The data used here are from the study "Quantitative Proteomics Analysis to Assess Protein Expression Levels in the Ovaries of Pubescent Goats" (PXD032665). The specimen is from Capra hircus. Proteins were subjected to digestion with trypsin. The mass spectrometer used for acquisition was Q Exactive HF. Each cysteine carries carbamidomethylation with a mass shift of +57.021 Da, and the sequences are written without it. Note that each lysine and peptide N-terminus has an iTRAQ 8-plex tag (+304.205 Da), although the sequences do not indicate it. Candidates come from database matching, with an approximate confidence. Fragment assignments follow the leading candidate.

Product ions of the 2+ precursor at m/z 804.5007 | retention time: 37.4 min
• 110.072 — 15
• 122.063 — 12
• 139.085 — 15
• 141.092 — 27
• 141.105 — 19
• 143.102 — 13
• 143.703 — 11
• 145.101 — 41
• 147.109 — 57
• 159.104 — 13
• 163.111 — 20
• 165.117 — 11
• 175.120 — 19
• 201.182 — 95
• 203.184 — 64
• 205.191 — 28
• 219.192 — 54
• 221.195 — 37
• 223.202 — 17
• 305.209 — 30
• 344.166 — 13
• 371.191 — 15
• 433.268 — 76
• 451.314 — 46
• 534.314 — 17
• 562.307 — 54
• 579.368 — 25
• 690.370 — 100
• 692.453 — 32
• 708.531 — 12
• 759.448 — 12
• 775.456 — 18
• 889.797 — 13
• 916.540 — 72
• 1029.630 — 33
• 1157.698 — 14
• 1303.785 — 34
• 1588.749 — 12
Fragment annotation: 451.314: y1 +K | 579.368: y2 +Q | 692.453: y3 +L | 433.268: b1 +Q | 562.307: b2 +E | 690.370: b3 +Q | 916.540: b5 +LL | 1029.630: b6 +L | 1157.698: b7 +Q | 534.314: a2 | 371.191: internal-EQL | 305.209: cleaved tag
Call: QEQLLLQK
Match confidence: firm
Modifications: only the fixed ones
Molecular formula: C58[13C]14H126N18[15N]2O20
Calculated monoisotopic mass: 1606.9868 Da
Error: +0.1 ppm
Matched intensity: 43%
Order taken from the database: none